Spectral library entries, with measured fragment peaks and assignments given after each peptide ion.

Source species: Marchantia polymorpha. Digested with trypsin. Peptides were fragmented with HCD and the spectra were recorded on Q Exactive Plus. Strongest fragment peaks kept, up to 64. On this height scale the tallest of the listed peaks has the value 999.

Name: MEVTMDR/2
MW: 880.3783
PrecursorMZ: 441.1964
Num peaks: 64
102.055 68 imm. E
104.053 730 imm. M
112.087 23 imm. R-NH3
113.071 23
120.081 51
129.102 170
130.086 57
136.076 53
140.070 22
141.102 33
143.118 27
147.113 74
157.133 38
158.092 25 y1-NH3
159.076 22
169.097 27
170.063 86
173.128 68 internal VT-CO
175.119 415 y1
181.097 27
183.113 41 internal VT-H2O
183.149 37
187.144 33
188.074 330
198.058 31
199.180 38
201.123 80 internal VT
215.085 36
215.139 31
217.082 43
232.140 86
233.095 672 a2
244.064 48
245.076 35
248.161 23
261.090 591 b2
273.119 60 y2-NH3
288.118 26
290.145 50 y2
312.155 23
360.159 30 b3
374.120 23
404.160 53 y3-NH3
417.194 24
421.186 124 y3
446.260 39
478.207 22
496.235 22
504.232 24
504.734 24
505.203 35 y4-NH3
510.227 22
522.233 598 y4
530.765 25
559.345 24
603.292 33 y5-H2O
604.277 25 y5-NH3
621.301 999 y5
671.337 39
702.336 23
703.374 37
732.334 96 y6-H2O
750.344 505 y6
760.325 27
Certainty: 99%